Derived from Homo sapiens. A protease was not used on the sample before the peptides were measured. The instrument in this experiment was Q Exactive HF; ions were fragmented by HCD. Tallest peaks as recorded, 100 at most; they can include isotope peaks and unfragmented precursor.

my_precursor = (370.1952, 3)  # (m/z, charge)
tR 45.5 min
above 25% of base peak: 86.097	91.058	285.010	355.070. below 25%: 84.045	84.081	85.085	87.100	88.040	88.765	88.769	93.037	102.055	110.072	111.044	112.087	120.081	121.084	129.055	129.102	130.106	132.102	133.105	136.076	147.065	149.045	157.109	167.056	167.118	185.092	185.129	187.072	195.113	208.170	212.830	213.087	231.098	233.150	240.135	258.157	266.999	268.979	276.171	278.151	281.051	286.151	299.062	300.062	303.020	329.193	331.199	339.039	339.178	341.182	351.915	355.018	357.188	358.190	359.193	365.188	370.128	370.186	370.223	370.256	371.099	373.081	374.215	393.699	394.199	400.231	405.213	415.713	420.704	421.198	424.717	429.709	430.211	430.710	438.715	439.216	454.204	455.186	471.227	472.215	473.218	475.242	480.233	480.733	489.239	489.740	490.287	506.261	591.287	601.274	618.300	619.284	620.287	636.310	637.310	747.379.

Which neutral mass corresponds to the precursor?
1107.564 Da. Working: subtract the proton mass 1.00728 from the m/z, then multiply by 3.

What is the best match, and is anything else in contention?
READFKETL
ID confidence: firm, 99%
Alternative assignments: none in contention

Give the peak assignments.
- 132.10: y1
- 233.15: y2
- 490.29: y4
- 286.15: b2
- 357.19: b3
- 472.22: b4
- 619.28: b5
- 747.38: b6
- 438.72: b7²⁺
- 489.24: b8²⁺
- 339.18: b3-H2O
- 454.20: b4-H2O
- 455.19: b4-NH3
- 601.27: b5-H2O
- 365.19: b6-H2O²⁺
- 429.71: b7-H2O²⁺
- 480.23: b8-H2O²⁺
- 258.16: a2
- 329.19: a3
- 591.29: a5
- 341.18: internal KET-H2O
- 359.19: internal KET
- 405.21: internal FKE
- 506.26: internal FKET
- 84.05: E-H2O immonium
- 84.08: K-NH3 immonium
- 86.10: L/I immonium
- 88.04: D immonium
- 102.06: E immonium
- 112.09: R-NH3 immonium
- 120.08: F immonium
- 85.09: K-NH3 immonium+i
- 87.10: L/I immonium+i
- 121.08: F immonium+i
- 133.11: y1+i
- 358.19: b3+i
- 430.21: b7-H2O²⁺+i
- 430.71: b7-H2O²⁺+2i
- 439.22: b7²⁺+i
- 473.22: b4+i
- 480.73: b8-H2O²⁺+i
- 489.74: b8²⁺+i
- 620.29: b5+i